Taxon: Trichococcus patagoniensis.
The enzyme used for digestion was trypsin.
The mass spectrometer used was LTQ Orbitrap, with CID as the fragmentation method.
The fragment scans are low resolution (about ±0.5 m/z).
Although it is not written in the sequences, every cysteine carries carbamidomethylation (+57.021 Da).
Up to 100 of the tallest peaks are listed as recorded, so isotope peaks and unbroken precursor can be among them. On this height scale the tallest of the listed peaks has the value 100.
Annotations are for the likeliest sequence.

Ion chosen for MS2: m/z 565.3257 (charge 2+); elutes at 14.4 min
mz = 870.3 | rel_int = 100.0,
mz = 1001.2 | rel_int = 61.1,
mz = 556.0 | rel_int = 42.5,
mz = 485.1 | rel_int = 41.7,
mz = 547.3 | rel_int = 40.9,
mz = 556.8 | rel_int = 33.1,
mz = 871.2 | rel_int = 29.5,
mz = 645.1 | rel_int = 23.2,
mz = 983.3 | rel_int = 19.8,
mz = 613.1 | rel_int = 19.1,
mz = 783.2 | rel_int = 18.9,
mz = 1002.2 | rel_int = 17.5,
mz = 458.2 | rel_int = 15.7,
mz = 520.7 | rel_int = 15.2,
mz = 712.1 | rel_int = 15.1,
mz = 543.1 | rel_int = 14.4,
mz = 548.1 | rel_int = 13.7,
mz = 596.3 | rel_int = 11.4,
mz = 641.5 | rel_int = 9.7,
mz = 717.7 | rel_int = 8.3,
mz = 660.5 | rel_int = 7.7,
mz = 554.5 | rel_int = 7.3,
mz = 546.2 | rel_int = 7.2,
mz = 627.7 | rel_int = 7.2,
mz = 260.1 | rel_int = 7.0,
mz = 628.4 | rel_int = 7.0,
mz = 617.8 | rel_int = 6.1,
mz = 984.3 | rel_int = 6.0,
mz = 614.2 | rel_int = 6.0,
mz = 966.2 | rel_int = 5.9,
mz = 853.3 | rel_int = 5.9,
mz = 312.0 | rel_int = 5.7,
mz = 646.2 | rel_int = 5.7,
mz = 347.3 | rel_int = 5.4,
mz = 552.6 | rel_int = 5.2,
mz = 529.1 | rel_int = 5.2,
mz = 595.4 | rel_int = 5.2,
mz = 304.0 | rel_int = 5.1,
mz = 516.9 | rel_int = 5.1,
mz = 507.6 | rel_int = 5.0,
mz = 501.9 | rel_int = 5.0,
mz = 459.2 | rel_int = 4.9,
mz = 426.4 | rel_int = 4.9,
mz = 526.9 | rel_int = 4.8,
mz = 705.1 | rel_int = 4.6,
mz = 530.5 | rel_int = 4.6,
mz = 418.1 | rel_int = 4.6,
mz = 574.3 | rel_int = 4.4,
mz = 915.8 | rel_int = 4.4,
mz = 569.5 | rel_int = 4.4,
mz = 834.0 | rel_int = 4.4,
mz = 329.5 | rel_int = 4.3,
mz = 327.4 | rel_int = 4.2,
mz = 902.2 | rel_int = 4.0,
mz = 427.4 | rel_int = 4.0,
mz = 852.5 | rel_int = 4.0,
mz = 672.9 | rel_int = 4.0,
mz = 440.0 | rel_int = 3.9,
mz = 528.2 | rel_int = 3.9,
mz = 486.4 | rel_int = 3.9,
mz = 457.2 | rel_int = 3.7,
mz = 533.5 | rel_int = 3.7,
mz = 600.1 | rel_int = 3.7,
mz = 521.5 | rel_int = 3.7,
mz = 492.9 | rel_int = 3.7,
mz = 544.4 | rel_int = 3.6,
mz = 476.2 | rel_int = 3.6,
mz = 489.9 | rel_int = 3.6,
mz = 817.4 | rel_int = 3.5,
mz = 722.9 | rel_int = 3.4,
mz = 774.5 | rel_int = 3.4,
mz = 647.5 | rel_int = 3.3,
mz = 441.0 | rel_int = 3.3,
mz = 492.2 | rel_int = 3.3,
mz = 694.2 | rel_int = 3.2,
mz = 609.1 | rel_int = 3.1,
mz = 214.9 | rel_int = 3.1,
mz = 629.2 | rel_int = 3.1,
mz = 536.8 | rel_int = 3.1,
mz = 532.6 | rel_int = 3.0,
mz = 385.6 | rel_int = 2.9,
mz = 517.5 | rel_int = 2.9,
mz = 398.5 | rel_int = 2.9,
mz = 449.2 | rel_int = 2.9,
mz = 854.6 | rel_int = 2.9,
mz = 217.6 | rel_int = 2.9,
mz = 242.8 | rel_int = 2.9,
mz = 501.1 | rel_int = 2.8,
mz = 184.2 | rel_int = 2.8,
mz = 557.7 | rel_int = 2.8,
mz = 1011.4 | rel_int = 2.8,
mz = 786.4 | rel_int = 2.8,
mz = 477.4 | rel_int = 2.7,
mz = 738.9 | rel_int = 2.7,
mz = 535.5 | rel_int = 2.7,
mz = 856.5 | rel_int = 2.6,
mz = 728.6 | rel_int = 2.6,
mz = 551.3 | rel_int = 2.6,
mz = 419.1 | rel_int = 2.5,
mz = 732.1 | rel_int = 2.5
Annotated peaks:
485.1  y4
613.1  y5
712.1  y6
783.2  y7
870.3  y8
1001.2  y9
418.1  b4
645.1  b6
983.3  b9
556.0  p-H2O++
614.2  y5 isotope
646.2  b6 isotope
871.2  y8 isotope
1002.2  y9 isotope
Call: KMSAVQPQIK
How sure: 99%
Other possibilities: none in contention
Modified residues: none
From protein: Membrane protein insertase YidC (yidC, A0A2T5IIH7)
Protein positions: 87-96
Neutral mass: 1128.637 Da